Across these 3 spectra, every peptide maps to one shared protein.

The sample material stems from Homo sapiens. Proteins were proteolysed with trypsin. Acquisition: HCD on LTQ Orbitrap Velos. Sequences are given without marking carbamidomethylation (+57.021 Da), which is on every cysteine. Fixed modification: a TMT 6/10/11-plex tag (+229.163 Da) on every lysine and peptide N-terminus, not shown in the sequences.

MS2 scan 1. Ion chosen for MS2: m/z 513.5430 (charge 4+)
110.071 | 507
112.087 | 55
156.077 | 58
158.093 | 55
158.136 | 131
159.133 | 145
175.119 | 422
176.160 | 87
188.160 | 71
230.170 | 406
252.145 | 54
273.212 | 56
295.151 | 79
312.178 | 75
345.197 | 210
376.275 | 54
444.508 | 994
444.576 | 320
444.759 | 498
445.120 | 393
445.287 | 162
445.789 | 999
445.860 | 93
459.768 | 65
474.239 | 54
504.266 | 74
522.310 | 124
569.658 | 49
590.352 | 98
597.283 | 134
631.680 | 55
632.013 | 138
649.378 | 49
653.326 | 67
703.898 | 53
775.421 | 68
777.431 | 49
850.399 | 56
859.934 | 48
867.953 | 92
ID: DHDKSKGHFHR
Estimated probability: 99%
Identified fragments: 110.071 is immonium H, 175.119 is y_1, 230.170 is cleaved tag, 345.197 is b_1, 597.283 is b_3, 295.151 is y_2-NH3, 312.178 is y_2, 653.326 is y_5, 158.093 is y_1-NH3, 112.087 is immonium R-NH3, 569.658 is y_10+++

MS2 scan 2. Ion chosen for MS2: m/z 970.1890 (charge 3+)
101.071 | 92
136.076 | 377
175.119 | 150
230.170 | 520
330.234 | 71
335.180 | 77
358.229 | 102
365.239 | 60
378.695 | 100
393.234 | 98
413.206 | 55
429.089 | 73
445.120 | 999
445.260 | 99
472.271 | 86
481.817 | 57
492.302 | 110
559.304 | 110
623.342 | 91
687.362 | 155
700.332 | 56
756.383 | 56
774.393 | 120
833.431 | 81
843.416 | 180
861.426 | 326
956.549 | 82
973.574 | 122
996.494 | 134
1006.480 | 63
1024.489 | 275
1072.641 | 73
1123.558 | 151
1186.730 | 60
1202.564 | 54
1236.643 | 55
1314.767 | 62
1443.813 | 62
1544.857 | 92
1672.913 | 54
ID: QGGSQSSYVLQTEELVANKQQR
Estimated probability: 99%
Identified fragments: 230.170 is cleaved tag, 136.076 is immonium Y, 861.426 is b_7, 1024.489 is b_8, 843.416 is b_7-H2O, 687.362 is b_5, 1123.558 is b_9, 175.119 is y_1, 996.494 is a_8, 973.574 is y_6, 774.393 is b_6, 559.304 is b_4, 358.229 is b_1, 101.071 is immonium Q, 1544.857 is y_11, 472.271 is b_3, 956.549 is y_6-NH3, 833.431 is a_7, 1072.641 is y_7, 330.234 is a_1, 1006.480 is b_8-H2O, 1314.767 is y_9, 1443.813 is y_10, 756.383 is b_6-H2O, 1236.643 is b_10, 1672.913 is y_12

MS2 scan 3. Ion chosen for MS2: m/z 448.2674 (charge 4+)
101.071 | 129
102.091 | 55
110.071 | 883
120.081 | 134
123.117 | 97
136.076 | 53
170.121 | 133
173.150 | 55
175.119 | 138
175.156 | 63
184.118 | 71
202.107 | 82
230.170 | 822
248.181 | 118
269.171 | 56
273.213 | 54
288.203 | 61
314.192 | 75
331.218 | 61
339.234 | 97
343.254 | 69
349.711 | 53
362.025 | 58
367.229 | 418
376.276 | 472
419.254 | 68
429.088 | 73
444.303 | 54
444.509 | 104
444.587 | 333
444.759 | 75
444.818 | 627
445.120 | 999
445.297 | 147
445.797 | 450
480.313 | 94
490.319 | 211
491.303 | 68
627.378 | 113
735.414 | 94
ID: HLGGSQQLLHNK
Estimated probability: 99%
Identified fragments: 110.071 is immonium H, 230.170 is cleaved tag, 376.276 is y_1, 367.229 is b_1, 490.319 is y_2, 101.071 is immonium Q, 627.378 is y_3, 339.234 is a_1, 480.313 is b_2, 314.192 is y_3++, 184.118 is b_1++, 491.303 is y_6++, 269.171 is b_3++

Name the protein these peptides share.
Semenogelin-1 (SEMG1, P04279).

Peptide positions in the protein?
HLGGSQQLLHNK (99-110), DHDKSKGHFHR (115-125), QGGSQSSYVLQTEELVANKQQR (187-208).

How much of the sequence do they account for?
45 of 462 amino acid residues (10%).